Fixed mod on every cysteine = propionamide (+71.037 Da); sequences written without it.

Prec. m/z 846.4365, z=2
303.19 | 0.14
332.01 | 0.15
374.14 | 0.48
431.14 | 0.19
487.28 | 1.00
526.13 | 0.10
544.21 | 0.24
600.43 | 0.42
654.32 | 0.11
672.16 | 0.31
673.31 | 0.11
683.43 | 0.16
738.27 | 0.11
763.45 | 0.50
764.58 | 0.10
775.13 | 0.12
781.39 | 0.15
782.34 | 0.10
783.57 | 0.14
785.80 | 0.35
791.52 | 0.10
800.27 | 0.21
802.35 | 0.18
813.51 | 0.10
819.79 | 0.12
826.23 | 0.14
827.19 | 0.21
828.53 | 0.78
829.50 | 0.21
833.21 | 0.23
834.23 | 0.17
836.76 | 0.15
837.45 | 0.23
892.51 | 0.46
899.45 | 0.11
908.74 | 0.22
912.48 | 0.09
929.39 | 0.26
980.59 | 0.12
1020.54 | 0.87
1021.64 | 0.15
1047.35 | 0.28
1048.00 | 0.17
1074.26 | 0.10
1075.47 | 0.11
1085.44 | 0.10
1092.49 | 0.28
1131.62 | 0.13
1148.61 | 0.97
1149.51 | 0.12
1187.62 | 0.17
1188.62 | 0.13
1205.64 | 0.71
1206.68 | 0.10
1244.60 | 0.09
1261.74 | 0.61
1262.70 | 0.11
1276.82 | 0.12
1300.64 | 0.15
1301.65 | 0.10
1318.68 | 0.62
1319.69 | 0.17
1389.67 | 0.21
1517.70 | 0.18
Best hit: TDDVLQQEYILAQR
Confidence: 99%
Mods: none
Monoisotopic mass: 1690.8526 Da
Precursor mass error: +3.4 ppm
Measured neutral mass: 1690.858 Da
Order not fixed by the main ion series: T1-D3
What each peak is: {"y2": 303.19, "b3": 332.01, "y3": 374.14, "b4": 431.14, "y4": 487.28, "b5": 544.21, "y5": 600.43, "b6-H2O": 654.32, "b6": 672.16, "b6 M+1": 673.31, "y6": 763.45, "y6 M+1": 764.58, "b7": 800.27, "prec-H2O(2+)": 837.45, "y7": 892.51, "b8": 929.39, "y8": 1020.54, "y8 M+1": 1021.64, "b9-NH3": 1075.47, "b9": 1092.49, "y9-NH3": 1131.62, "y9": 1148.61, "y9 M+1": 1149.51, "b10-H2O": 1187.62, "b10-H2O M+1": 1188.62, "b10": 1205.64, "b10 M+1": 1206.68, "y10": 1261.74, "y10 M+1": 1262.70, "b11-H2O": 1300.64, "b11": 1318.68, "b11 M+1": 1319.69, "b12": 1389.67, "b13": 1517.70}

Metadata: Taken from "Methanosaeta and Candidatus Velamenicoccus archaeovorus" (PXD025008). Digestion of the proteins employed trypsin. Instrument and fragmentation method: LTQ Orbitrap Velos, CID. Fragment tolerance: 0.5 m/z.